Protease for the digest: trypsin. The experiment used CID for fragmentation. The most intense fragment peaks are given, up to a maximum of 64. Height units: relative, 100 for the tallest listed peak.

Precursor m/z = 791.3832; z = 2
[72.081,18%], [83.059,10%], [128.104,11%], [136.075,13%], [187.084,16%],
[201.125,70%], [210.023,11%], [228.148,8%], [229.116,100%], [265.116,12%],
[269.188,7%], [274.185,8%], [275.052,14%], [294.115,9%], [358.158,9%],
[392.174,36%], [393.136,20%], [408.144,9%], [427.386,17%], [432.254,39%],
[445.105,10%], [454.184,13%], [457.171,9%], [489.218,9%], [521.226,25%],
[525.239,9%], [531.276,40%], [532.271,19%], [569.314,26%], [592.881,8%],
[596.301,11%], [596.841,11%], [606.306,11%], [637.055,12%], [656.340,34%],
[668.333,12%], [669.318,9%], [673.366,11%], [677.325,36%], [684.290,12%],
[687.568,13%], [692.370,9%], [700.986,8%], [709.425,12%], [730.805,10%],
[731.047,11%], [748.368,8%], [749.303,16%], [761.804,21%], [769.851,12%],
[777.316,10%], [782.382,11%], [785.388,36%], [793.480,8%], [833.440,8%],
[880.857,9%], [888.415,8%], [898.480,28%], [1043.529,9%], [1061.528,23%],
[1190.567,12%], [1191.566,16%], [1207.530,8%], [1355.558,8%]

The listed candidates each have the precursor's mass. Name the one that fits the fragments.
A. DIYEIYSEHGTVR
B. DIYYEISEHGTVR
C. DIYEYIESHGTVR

The answer is C. b and y ions matched in the spectrum: 11 for A, 10 for B and 14 for C.

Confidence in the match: high
Explained peaks: 229.12 -> b2, 201.13 -> a2, 531.28 -> y9++, 432.25 -> y4, 785.39 -> y7, 677.33 -> y11++, 656.34 -> y6, 898.48 -> y8, 569.31 -> y5, 521.23 -> b4, 1061.53 -> y9, 72.08 -> immonium V, 1191.57 -> y10 isotope, 136.08 -> immonium Y, 668.33 -> y11-H2O++, 1190.57 -> y10, 684.29 -> b5, 782.38 -> parent-H2O++, 1043.53 -> y9-H2O, 1207.53 -> b10, 274.19 -> y2